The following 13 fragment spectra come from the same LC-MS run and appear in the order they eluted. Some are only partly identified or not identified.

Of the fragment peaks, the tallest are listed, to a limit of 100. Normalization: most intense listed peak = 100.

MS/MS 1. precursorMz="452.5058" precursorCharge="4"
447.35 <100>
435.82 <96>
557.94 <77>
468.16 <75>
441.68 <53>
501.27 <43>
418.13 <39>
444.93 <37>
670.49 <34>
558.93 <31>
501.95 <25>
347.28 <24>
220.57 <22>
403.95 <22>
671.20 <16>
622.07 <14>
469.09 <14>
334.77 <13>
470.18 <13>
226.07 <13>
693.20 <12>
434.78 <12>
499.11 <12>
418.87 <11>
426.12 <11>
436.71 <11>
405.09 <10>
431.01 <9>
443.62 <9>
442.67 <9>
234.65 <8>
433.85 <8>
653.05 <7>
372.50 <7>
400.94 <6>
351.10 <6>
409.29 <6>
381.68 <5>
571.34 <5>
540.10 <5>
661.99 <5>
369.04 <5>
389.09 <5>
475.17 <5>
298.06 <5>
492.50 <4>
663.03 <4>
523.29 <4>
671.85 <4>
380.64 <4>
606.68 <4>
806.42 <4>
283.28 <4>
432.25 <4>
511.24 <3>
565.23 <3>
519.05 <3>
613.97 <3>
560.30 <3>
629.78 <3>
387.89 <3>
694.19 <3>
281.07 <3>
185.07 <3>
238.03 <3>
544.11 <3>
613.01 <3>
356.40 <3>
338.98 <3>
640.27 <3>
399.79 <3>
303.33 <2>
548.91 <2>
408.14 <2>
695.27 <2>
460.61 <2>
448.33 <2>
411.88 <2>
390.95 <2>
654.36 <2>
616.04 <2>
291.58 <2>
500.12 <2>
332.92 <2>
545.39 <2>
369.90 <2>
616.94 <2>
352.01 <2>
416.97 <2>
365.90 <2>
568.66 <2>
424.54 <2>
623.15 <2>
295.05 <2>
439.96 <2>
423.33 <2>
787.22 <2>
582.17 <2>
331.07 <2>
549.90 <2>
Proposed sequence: HC[+57.0215]AVPQLIATLKN[+0.9840]GRK
Est. probability: 0.95
Mass error: +0.4 ppm; Residues whose order the peaks leave open: H1-C2, A9-K12, N13-G14, R15-K16
Fragment annotation:
  298.06 b2
  303.33 y2
  334.77 y9^3
  347.28 b6^2
  369.04 b3
  403.95 b7^2
  444.93 y8^2
  447.35 y12^3
  468.16 b4
  469.09 b4 iso1
  475.17 y4
  501.27 y9^2
  557.94 y10^2
  565.23 b5
  622.07 y11^2
  670.49 y12^2
  693.20 b6
  694.19 b6 iso1
  806.42 b7

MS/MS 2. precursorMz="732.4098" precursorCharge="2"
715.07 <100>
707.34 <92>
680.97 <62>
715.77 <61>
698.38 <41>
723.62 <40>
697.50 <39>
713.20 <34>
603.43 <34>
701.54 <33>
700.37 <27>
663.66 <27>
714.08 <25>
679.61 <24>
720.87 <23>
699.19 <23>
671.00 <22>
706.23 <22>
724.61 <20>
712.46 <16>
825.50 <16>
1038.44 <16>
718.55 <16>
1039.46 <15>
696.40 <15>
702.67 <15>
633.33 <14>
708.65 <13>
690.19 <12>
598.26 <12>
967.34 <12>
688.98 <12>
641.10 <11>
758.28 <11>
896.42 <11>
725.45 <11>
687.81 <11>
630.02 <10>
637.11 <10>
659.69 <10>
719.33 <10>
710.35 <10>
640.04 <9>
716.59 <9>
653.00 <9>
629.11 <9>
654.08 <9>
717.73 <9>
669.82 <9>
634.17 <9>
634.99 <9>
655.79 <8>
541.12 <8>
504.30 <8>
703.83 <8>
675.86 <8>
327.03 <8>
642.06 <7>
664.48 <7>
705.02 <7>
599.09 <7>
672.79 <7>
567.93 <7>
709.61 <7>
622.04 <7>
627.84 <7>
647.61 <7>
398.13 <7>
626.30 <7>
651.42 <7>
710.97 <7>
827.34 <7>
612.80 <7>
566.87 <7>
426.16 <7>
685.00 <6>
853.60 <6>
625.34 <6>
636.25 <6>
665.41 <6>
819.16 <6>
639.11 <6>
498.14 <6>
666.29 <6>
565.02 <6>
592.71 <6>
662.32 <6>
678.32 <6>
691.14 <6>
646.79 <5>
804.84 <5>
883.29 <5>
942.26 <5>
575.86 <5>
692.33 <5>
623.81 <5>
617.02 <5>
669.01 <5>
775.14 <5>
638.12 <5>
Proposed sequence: VVAGVAAALAHKYH[+57.0215]
Est. probability: 0.35
Fragment annotation:
  504.30 y3
  712.46 y5
  723.62 precursor-H2O^2
  825.50 y6
  896.42 y7
  1038.44 y9

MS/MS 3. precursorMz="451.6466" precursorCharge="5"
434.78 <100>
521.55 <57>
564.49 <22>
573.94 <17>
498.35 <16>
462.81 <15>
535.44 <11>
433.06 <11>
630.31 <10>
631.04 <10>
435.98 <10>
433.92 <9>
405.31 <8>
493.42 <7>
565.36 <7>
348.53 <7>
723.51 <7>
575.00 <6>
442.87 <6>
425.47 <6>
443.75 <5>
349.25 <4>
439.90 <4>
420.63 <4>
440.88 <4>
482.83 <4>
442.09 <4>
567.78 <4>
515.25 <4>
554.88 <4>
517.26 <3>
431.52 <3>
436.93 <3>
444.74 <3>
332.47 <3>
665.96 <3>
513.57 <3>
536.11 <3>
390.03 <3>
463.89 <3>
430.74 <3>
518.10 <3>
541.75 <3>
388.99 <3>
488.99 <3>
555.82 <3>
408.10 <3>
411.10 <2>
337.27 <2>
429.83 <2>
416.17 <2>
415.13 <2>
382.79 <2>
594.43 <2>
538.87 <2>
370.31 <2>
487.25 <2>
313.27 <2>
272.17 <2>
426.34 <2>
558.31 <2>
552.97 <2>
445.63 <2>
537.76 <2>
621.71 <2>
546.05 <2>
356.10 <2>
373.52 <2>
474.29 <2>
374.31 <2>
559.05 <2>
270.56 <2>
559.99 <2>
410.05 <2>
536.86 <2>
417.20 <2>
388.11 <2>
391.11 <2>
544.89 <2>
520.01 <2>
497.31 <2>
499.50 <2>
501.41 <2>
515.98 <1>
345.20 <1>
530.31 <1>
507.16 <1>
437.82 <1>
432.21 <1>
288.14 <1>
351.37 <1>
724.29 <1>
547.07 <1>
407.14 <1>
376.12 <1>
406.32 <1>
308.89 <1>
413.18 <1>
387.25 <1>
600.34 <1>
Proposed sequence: unknown

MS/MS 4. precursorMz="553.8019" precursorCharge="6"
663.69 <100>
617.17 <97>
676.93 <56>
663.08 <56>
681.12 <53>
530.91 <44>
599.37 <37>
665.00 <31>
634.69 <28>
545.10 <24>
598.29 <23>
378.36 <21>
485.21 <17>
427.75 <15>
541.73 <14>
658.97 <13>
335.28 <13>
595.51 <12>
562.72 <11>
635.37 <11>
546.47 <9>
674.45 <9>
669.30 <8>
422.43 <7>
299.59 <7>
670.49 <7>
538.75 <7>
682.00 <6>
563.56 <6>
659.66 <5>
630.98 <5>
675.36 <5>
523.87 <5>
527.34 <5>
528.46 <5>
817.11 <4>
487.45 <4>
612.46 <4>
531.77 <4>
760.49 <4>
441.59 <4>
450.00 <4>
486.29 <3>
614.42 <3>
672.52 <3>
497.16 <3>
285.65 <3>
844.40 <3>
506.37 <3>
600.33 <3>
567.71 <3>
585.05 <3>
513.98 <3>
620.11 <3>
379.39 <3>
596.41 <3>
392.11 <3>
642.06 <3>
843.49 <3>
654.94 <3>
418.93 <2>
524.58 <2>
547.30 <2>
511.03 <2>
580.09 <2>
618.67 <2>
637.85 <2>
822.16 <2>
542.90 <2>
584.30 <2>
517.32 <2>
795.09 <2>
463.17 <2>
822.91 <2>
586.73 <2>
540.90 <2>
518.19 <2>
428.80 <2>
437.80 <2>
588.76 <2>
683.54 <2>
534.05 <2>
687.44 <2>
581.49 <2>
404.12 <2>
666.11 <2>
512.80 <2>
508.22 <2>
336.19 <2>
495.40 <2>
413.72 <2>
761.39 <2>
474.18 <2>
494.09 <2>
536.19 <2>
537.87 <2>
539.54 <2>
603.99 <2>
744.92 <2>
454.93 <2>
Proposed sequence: KVADALANAAGH[+57.0215]LDDLPGALSALSDLHAHKLR
Est. probability: 0.55
Close rivals: KVADALANAAGHLDD[+57.0215]LPGALSALSDLHAHKLR - 0.10; KVADALANAAGHLD[+57.0215]DLPGALSALSDLHAHKLR - 0.10
The doubt is over which residue is modified.
Fragment annotation (first sequence):
  335.28 b7^2
  427.75 b9^2
  485.21 b5
  486.29 b5 iso1
  545.10 b16^3
  562.72 y16^3
  595.51 y10^2
  598.29 b6
  669.30 b7
  674.45 y12^2
  676.93 y19^3

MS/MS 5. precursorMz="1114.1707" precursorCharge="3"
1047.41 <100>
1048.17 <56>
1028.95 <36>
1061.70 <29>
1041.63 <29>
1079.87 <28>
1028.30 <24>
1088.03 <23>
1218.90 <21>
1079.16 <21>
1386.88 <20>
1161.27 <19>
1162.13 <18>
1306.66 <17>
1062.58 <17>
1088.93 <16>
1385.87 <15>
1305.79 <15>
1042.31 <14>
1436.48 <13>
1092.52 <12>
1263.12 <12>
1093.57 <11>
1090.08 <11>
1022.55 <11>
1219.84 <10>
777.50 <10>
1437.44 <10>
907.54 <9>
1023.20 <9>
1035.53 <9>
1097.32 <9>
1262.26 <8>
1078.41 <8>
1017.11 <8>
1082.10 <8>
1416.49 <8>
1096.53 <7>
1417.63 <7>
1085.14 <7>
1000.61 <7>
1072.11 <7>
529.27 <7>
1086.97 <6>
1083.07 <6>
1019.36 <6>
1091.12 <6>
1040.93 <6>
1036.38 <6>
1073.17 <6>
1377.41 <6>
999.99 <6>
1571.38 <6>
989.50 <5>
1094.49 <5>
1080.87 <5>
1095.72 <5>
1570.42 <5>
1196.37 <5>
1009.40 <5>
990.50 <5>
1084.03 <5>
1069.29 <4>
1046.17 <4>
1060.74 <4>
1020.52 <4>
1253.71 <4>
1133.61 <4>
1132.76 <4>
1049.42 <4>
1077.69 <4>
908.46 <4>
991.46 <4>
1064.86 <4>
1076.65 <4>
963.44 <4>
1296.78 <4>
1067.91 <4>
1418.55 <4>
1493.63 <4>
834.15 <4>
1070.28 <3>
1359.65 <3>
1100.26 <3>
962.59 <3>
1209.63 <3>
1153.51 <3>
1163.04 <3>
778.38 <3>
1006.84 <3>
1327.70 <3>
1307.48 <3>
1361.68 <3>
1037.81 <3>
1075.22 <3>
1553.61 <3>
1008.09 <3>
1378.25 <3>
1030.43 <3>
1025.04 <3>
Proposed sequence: SLGPNTC[+57.0215]SSN[+0.9840]GSSLYFIHGPNLYC[+57.0215]YSSIDK picked at isotope +1
Est. probability: 0.85
Residues whose order the peaks leave open: S1-L2, P4-N5, C7-S8, S12-Y15, F16-I17, P20-N21, Y23-K30
Fragment annotation:
  777.50 y13^2
  907.54 y15^2
  962.59 b18^2
  1019.36 b10
  1020.52 b10 iso1
  1028.30 y27^3
  1035.53 y8
  1036.38 y8 iso1
  1047.41 y28^3
  1096.53 b21^2
  1132.76 y19^2
  1161.27 y20^2
  1218.90 y21^2
  1262.26 y22^2
  1305.79 y23^2 or b24-H2O^2
  1359.65 y11
  1385.87 y24^2
  1436.48 y25^2
  1553.61 y13
  1570.42 y28^2

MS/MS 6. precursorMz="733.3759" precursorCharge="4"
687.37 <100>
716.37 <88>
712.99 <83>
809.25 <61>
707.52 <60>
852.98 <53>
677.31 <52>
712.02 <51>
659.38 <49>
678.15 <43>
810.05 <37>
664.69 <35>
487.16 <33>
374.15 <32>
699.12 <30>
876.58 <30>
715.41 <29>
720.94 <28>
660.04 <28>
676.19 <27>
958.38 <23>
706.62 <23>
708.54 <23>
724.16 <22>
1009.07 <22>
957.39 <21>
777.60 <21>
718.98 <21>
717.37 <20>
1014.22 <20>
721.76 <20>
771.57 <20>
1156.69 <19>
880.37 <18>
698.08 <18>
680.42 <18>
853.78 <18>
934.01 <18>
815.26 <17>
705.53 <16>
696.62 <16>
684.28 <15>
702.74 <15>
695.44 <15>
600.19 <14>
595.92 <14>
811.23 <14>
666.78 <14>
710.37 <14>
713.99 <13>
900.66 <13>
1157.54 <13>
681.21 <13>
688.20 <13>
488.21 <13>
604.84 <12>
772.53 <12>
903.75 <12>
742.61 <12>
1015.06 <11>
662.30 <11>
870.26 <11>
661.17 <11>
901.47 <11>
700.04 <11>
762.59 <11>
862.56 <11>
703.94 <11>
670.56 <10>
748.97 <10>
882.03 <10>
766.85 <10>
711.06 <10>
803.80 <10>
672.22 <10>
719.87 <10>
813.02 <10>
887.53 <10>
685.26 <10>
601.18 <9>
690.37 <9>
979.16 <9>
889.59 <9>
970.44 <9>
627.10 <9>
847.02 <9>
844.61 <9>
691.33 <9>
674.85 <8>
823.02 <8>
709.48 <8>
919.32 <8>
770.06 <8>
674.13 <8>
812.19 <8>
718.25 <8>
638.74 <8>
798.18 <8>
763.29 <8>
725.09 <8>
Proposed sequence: RDTINPLYDETFRYEISESLLAQR picked at isotope +1
Est. probability: 0.80
Close rivals: IDGPVISESTPIAETIMASSNESLVVNR picked at isotope +1 - 0.10
Another sequence also explains some of the peaks.
Fragment annotation (first sequence):
  374.15 y3
  487.16 y4
  488.21 y4 iso1
  600.19 b5 or y5
  638.74 b15^3
  687.37 y6
  688.20 y6 iso1
  707.52 y17^3
  852.98 b21^3 or y21^3
  957.39 b15^2
  979.16 y16^2

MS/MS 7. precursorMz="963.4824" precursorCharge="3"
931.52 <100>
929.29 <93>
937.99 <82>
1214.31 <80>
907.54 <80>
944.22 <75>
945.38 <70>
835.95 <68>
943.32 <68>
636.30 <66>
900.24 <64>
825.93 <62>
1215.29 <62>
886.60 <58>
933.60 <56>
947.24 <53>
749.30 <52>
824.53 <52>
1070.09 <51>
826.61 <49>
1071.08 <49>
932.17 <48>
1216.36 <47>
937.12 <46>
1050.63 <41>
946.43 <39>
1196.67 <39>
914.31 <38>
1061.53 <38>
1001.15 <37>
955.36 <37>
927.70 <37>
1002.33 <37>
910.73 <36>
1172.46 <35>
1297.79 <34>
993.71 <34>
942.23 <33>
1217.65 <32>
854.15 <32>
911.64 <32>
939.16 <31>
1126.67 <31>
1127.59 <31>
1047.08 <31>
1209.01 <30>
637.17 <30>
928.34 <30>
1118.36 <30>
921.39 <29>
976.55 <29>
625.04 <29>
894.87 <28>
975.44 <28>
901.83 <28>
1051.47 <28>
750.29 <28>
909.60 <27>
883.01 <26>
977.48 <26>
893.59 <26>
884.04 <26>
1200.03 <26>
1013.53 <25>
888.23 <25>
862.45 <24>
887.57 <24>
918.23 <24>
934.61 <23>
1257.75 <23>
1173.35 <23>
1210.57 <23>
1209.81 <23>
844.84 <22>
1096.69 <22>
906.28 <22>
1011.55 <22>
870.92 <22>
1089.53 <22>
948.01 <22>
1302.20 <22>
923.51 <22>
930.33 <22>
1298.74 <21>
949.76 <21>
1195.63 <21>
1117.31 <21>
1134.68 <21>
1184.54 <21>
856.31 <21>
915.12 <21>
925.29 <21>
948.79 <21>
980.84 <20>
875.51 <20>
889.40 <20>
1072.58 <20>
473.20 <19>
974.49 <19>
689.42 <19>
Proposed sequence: FFYSDQNVDSRDPVQLNLLYVQAR picked at isotope +1
Est. probability: 0.85
Residues whose order the peaks leave open: F2-S4, D5-Q6, S10-V14, Q22-R24
Fragment annotation:
  473.20 y4
  636.30 y5
  637.17 y5 iso1
  749.30 y6
  750.29 y6 iso1
  835.95 b14^2
  862.45 y7
  886.60 y15^2
  900.24 b15^2
  914.31 y23^3
  944.22 y16^2
  976.55 y8
  993.71 y17^2
  1013.53 b17^2
  1050.63 y18^2
  1070.09 b18^2
  1072.58 y9-NH3
  1089.53 y9
  1126.67 b19^2
  1172.46 y20^2
  1217.65 y10
  1257.75 b21^2

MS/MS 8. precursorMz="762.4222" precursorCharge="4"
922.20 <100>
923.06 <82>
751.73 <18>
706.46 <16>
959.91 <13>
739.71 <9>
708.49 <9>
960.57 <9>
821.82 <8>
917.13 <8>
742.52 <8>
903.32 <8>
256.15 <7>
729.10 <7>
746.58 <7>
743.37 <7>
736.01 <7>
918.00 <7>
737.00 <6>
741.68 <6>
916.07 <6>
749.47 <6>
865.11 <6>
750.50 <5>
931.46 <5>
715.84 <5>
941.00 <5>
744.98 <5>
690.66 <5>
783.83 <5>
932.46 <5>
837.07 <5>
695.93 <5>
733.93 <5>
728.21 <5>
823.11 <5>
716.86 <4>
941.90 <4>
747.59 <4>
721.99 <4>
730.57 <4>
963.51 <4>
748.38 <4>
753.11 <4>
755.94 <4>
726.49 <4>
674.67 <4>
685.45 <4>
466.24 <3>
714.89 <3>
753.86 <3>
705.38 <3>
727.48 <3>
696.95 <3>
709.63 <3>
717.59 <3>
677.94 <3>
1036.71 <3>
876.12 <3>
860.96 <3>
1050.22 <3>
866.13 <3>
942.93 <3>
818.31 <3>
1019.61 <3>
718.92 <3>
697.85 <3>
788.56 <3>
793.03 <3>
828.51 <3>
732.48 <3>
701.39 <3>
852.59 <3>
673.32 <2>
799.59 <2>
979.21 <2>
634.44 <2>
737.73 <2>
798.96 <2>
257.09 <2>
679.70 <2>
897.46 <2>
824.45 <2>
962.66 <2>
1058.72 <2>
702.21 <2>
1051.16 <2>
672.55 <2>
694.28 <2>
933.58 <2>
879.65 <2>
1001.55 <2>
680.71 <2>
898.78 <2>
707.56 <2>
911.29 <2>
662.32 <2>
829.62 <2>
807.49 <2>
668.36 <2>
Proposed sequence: [+57.0215]-LLGNMIVIVLGHHLGKDFTPAAQAAFQK
Est. probability: 0.35
Close rivals: LLGNM[+57.0215]IVIVLGHHLGKDFTPAAQAAFQK - 0.10; LLGNMIVIVLGH[+57.0215]HLGKDFTPAAQAAFQK - 0.10; LLGNMIVIVLGHH[+57.0215]LGKDFTPAAQAAFQK - 0.05
The doubt is over which residue is modified.
Fragment annotation (first sequence):
  706.46 b19^3
  922.20 y26^3
  931.46 y9
  959.91 y27^3

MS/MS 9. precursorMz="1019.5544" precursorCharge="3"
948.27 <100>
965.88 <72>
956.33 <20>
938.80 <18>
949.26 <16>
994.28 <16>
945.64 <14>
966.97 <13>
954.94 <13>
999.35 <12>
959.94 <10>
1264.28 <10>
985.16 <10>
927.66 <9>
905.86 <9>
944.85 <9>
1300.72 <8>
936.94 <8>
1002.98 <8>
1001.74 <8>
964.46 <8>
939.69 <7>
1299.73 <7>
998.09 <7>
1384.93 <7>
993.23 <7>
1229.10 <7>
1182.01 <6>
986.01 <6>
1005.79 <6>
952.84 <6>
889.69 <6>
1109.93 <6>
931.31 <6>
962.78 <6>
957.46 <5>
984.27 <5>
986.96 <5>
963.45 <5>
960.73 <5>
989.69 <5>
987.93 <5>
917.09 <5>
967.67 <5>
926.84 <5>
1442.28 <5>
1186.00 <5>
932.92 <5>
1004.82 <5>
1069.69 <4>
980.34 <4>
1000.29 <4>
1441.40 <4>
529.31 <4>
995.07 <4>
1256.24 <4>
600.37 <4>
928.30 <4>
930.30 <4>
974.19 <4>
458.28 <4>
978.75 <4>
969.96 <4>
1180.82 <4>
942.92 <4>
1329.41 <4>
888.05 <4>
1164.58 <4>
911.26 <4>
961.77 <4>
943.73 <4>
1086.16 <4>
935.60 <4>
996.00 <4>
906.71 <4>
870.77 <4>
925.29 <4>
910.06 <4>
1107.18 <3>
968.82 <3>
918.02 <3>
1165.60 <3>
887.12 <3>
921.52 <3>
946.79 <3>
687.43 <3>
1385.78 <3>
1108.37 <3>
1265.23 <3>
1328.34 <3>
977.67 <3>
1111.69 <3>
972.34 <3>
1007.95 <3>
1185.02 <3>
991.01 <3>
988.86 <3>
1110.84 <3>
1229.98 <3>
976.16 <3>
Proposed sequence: LIVQPNTRLEGSEVQLVEYEASAAGLIR picked at isotope +1
Est. probability: 0.70
Fragment annotation:
  458.28 y4
  529.31 y5
  600.37 y6
  687.43 y7
  938.80 b17^2
  1164.58 b10
  1165.60 b10 iso1
  1264.28 b23^2

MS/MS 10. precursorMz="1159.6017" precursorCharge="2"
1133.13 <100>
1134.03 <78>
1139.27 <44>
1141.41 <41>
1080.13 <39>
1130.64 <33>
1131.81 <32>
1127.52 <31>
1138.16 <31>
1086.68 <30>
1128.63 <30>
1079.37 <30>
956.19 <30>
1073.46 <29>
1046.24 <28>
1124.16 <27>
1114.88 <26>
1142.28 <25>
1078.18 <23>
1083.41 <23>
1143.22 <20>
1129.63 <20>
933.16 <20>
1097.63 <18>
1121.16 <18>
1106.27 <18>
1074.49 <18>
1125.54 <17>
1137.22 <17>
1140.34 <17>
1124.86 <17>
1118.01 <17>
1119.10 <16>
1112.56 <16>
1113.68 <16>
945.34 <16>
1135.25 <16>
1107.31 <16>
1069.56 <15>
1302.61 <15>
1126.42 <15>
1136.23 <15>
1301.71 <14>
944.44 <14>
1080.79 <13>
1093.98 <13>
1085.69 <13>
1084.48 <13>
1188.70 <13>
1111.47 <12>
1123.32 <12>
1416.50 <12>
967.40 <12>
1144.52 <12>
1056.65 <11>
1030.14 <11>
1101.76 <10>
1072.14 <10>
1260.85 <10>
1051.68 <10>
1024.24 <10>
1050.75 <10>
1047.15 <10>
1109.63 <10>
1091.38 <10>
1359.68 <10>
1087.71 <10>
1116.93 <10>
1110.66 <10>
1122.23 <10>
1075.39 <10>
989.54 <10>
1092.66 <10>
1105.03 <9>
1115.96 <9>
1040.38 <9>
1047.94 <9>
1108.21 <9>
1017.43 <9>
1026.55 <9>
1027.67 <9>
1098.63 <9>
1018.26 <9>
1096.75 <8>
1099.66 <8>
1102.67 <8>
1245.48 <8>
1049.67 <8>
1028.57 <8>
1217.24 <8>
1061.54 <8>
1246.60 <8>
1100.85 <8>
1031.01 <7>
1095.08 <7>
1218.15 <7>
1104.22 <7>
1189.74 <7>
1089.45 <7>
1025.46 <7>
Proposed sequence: none found

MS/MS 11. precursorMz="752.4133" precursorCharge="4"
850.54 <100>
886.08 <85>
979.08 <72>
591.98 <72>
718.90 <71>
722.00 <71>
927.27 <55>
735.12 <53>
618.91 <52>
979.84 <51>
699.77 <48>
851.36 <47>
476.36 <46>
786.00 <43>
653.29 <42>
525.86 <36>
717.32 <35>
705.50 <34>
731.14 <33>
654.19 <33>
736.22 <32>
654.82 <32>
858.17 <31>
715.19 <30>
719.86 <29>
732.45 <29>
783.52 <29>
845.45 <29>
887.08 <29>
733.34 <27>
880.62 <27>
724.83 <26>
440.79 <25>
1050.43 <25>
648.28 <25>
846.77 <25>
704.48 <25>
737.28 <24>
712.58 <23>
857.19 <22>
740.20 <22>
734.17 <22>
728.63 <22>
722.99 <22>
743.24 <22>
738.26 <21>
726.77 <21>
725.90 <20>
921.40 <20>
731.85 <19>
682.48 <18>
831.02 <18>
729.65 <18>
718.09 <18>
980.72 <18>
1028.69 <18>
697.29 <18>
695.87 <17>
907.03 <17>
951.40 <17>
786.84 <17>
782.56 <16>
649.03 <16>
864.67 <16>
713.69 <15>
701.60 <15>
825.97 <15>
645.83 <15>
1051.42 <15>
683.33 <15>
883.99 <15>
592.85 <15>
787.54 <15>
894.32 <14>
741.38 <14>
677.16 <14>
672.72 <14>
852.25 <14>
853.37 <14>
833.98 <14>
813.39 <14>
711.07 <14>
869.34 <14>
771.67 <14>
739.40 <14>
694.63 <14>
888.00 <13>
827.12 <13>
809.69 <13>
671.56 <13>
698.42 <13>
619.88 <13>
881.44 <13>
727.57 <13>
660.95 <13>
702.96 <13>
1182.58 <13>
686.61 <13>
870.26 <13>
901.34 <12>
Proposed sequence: [+57.0215]-GHAAPILYAVWAEAGFLPEAELLNLRK
Est. probability: 0.20
Close rivals: GH[+57.0215]AAPILYAVWAEAGFLPEAELLNLRK - 0.15
The doubt is over which residue is modified.
Fragment annotation (first sequence):
  476.36 b9^2
  525.86 b10^2
  591.98 y10^2
  618.91 b11^2
  653.29 y17^3
  717.32 b7
  718.90 b13^2
  722.00 y12^2
  786.00 y14^2
  850.54 y15^2
  886.08 y16^2
  951.40 b9
  979.08 y17^2
  1028.69 y18^2
  1050.43 b10
  1051.42 b10 iso1
  1182.58 y10 or b22^2

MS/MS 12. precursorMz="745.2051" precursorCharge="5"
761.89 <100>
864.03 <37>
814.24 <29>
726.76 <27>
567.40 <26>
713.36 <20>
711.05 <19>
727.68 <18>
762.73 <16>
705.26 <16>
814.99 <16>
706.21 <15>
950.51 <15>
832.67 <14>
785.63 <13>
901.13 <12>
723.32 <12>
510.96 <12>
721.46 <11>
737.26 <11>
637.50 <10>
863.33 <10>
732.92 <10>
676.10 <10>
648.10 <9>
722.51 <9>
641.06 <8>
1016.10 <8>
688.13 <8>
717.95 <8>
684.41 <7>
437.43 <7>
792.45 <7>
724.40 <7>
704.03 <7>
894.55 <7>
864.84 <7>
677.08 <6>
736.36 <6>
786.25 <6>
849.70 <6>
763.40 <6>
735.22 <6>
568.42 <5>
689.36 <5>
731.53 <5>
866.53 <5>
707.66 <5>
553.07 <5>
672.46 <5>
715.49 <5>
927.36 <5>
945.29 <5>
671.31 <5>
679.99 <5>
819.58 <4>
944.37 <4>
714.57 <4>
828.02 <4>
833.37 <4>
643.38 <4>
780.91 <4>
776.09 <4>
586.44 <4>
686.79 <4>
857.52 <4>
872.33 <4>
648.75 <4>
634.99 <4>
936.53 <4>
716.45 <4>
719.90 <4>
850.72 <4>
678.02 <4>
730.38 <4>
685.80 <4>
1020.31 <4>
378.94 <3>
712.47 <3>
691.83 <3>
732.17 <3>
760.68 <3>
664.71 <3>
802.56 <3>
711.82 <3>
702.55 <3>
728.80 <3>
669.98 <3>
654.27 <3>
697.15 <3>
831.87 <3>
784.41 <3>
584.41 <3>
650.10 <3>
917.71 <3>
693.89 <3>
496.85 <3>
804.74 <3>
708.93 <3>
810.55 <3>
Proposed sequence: LQQHGIPVFIFSAGIGDVLEEVIRQAGVYHSNVK picked at isotope +1
Est. probability: 0.65
Fragment annotation:
  510.96 b9^2
  567.40 b10^2 or y5-NH3
  584.41 y5
  641.06 b11^2
  705.26 y19^3
  761.89 y21^3
  785.63 y22^3
  950.51 y26^3

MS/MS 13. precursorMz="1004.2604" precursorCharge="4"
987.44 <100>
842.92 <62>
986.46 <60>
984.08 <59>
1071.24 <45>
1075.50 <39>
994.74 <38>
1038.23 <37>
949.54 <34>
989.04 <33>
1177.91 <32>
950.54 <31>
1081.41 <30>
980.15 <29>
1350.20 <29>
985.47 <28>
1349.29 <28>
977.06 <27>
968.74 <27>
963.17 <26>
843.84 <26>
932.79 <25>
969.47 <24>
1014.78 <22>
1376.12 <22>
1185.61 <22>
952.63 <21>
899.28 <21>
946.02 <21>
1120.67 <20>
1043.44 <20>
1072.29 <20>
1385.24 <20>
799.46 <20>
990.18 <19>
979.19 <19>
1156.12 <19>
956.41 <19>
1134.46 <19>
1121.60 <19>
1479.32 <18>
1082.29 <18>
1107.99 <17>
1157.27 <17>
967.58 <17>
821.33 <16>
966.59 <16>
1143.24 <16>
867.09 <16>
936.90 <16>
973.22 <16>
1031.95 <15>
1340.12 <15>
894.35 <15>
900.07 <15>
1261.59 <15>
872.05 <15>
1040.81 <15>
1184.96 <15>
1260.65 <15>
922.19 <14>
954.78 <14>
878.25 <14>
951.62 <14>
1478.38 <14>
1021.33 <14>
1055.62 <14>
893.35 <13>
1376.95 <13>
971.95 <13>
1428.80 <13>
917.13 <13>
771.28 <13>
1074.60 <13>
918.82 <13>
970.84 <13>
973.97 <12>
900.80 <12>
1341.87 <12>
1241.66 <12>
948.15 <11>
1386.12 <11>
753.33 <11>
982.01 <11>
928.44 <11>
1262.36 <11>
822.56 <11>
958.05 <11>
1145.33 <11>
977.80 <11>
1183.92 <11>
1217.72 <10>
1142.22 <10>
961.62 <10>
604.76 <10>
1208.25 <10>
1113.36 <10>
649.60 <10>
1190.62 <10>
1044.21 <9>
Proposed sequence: LTEVQSIITATSANTELVLETLSQMDDLEEFLSKDK picked at isotope +2
Est. probability: 0.50
Close rivals: LTEVQSIITATSAN[+0.9840]TELVLETLSQMDDLEEFLSKDK picked at isotope +1 - 0.40
Either deamidation, or the instrument picked a heavier isotope.
Fragment annotation (first sequence):
  771.28 b7
  842.92 y14^2
  967.58 b9-H2O
  984.08 b19-H2O^2
  985.47 b9
  986.46 y26^3
  1071.24 y18^2
  1081.41 y29^3
  1120.67 y19^2
  1208.25 b23^2
  1241.66 y21^2
  1349.29 y23^2

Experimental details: Proteins were proteolysed with trypsin. Fragmentation was done with CID. Fragment tolerance: 0.5 m/z.